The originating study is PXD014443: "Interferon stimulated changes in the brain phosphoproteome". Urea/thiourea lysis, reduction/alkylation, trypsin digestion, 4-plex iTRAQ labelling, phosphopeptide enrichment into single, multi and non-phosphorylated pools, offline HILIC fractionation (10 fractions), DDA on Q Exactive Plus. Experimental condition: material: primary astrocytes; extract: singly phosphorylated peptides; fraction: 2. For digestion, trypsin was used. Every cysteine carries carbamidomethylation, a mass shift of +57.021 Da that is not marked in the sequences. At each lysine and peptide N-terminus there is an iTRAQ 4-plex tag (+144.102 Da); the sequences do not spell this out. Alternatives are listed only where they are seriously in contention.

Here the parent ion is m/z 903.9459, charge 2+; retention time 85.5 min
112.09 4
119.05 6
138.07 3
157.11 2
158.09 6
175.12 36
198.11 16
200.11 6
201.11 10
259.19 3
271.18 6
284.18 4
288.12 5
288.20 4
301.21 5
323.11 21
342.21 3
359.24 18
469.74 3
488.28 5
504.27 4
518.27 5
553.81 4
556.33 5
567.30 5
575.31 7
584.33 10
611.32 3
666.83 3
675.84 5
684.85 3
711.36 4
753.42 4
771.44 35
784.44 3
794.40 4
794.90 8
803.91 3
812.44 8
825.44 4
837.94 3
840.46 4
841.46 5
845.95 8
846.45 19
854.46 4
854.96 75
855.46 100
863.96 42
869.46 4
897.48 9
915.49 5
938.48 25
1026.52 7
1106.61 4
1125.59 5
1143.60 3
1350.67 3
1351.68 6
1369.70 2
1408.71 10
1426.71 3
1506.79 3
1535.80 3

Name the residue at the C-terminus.
R, that is, arginine.

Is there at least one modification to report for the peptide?
Yes. The peptide carries the following: phosphorylation on S8.

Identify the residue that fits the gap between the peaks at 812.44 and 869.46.
Spacing 57.02 -> glycine (G), residue mass 57.02.

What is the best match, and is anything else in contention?
RGPEVEGS[Phospho]PVSEALR - 99%

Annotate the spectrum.
Imm-R-NH3 112.09
y1-H2O 157.11
y1-NH3 158.09
y1 175.12
y2-NH3 271.18
internal SEA 288.12
y2 288.20
b1 301.21
y3-NH3 342.21
y3 359.24
b8-H3PO4²⁺ 469.74
y4 488.28
b9-H3PO4²⁺ 518.27
a4 556.33
b4-NH3 567.30
y5 575.31
b4 584.33
b11-H3PO4²⁺ 611.32
b12-H3PO4²⁺ 675.84
b13-H3PO4²⁺ 711.36
y7-H2O 753.42
y7 771.44
a6 784.44
b6 812.44
y8-H3PO4 840.46
a7 841.46
p-H3PO4²⁺ 854.96
p-H3PO4²⁺ iso1 855.46
b7 869.46
y9-H3PO4 897.48
b8-H3PO4 938.48
y10-H3PO4 1026.52
y11-H3PO4 1125.59
b12-H3PO4 1350.67
y13-H3PO4 1351.68
y14-H3PO4 1408.71

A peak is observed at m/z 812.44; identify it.
m/z: 812.44 | Ion: b6 | Description: the first 6 residues (RGPEVE), charge 1+